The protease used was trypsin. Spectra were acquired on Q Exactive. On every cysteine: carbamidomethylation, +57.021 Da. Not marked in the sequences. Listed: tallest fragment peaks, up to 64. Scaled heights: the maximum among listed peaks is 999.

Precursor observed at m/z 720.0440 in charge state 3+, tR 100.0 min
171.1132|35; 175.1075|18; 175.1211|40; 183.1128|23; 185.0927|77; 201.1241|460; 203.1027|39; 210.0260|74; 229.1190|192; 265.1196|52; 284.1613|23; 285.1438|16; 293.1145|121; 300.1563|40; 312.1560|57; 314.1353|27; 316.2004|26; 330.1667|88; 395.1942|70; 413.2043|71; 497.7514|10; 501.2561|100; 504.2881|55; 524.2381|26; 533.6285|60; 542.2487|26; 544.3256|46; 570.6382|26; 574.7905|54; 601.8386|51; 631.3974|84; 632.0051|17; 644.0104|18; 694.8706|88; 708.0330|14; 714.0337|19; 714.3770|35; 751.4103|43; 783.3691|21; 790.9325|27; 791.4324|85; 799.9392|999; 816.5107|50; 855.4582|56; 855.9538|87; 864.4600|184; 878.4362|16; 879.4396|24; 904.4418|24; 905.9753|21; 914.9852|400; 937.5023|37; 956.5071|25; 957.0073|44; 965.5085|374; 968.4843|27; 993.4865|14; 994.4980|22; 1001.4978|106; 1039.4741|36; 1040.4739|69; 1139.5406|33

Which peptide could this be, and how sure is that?
DLTTEPLGEDRDGKPVFLR
Chance of being right: 0.99

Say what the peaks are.
175.1211 [y1], 631.3974 [y5], 316.2004 [y5(2+)], 816.5107 [y7], 544.3256 [y9(2+)], 601.8386 [y10(2+)], 694.8706 [y12(2+)], 751.4103 [y13(2+)], 799.9392 [y14(2+)], 864.4600 [y15(2+)], 914.9852 [y16(2+)], 965.5085 [y17(2+)], 644.0104 [y17(3+)], 229.1190 [b2], 330.1667 [b3], 790.9325 [y14-H2O(2+)], 791.4324 [y14-NH3(2+)], 855.4582 [y15-H2O(2+)], 855.9538 [y15-NH3(2+)], 905.9753 [y16-H2O(2+)], 956.5071 [y17-H2O(2+)], 312.1560 [b3-H2O], 413.2043 [b4-H2O], 542.2487 [b5-H2O], 201.1241 [a2], 714.3770 [precursor-NH3(3+)], 171.1132 [int. LG], 175.1075 [int. TT-CO], 185.0927 [int. TT-H2O], 203.1027 [int. TT], 300.1563 [int. LGE], 957.0073 [y17-H2O(2+) isotope]